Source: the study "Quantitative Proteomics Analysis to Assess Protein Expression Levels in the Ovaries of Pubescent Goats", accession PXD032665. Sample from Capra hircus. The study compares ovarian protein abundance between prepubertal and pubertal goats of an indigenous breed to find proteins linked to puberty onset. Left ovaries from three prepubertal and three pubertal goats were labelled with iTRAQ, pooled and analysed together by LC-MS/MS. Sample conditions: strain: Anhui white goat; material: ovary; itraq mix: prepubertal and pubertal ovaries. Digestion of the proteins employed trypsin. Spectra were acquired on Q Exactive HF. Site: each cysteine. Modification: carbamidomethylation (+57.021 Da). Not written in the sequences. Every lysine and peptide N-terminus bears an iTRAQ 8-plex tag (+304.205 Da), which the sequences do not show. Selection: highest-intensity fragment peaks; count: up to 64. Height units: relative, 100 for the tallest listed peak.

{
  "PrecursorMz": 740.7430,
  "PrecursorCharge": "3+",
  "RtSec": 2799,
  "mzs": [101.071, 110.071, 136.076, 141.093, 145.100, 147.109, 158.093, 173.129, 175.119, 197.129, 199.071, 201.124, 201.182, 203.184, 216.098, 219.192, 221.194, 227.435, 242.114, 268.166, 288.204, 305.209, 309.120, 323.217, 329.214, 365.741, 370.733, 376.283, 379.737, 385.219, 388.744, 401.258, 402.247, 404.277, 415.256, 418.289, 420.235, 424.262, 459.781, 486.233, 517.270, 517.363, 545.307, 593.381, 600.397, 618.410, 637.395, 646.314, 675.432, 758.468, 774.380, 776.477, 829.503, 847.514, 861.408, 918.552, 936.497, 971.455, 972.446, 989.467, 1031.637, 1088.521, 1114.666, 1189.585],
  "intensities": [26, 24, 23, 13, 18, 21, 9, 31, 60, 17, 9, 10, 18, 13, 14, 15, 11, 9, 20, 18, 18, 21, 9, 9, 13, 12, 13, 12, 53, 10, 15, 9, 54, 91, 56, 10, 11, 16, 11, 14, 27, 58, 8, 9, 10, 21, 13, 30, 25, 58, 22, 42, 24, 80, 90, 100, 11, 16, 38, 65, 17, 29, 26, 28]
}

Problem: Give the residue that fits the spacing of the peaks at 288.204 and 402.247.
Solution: Gap 114.043: asparagine (N), residue mass 114.043.

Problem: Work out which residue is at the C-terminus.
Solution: R, that is, arginine.

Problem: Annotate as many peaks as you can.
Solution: 101.071 Imm-Q; 158.093 y1-17; 173.129 internal TV-28; 175.119 y1; 201.124 internal TV; 216.098 internal QS; 288.204 y2; 305.209 whole tag; 376.283 a1; 385.219 y3-17; 402.247 y3; 404.277 b1; 486.233 y8-18^2+; 517.270 y4; 517.363 b2; 600.397 b3-18; 618.410 b3; 646.314 y5; 675.432 b4; 758.468 b5-18; 774.380 y6; 776.477 b5; 829.503 b6-18; 847.514 b6; 861.408 y7; 918.552 b7; 971.455 y8-18; 972.446 y8-17; 989.467 y8; 1031.637 b8; 1088.521 y9; 1114.666 b9-18; 1189.585 y10

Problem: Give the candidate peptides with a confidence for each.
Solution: VLTGTAALTVQSQEDNLR
Conf.: 99%

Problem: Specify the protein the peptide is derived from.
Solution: Leukotriene A(4) hydrolase (A0A8C2ND22), residues 34 to 51 (other genes whose proteins hold it: 1).

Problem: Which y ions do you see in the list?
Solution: y1, y2, y3, y4, y5, y6, y7, y8, y9 and y10.